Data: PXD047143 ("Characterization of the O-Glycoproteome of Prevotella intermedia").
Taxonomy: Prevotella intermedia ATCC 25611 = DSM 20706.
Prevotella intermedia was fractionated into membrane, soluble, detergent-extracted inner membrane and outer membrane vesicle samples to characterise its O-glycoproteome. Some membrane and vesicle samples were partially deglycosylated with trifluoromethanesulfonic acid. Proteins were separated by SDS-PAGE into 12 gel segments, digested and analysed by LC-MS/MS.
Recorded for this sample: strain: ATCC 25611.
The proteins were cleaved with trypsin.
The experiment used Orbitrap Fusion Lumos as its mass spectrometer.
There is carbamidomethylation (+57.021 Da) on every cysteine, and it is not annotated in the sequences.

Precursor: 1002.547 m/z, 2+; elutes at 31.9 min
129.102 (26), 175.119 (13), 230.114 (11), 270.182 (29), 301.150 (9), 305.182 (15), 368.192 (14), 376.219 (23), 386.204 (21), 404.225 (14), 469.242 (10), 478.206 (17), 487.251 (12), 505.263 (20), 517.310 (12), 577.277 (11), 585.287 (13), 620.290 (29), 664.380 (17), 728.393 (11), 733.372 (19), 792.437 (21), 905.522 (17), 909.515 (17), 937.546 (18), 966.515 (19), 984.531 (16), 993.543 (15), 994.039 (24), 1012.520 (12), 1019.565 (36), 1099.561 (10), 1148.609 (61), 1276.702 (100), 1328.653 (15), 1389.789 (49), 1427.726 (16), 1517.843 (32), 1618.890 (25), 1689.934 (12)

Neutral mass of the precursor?
It is 2003.079 Da, since (m/z − 1.00728) × 2 gives that value.

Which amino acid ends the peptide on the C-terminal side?
Arginine (R)

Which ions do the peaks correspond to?
175.119 is y(1) +R | 404.225 is y(3) +TQ | 517.310 is y(4) +I | 664.380 is y(5) +F | 792.437 is y(6) +Q | 905.522 is y(7) +I | 1019.565 is y(8) +N | 1148.609 is y(9) +E | 1276.702 is y(10) +K | 1389.789 is y(11) +I | 1517.843 is y(12) +Q | 1618.890 is y(13) +T | 1689.934 is y(14) +A | 909.515 is y(15) 2+ +K | 386.204 is b(4) | 487.251 is b(5) +T | 728.393 is b(7) +QI | 368.192 is b(4)-H2O | 469.242 is b(5)-H2O | 993.543 is p-H2O 2+ | 994.039 is p-NH3 2+ | 230.114 is internal TQ | 301.150 is internal ATQ

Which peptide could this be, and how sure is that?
{"ADKATQIKENIQFITQR": "confident"}

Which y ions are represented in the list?
y1, y3, y4, y5, y6, y7, y8, y9, y10, y11, y12, y13, y14 and y15.

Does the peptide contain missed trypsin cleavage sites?
n = 2; after K3 and K8.

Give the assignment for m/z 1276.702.
m/z 1276.702 represents y(10), namely the last 10 residues (KENIQFITQR), charge 1+.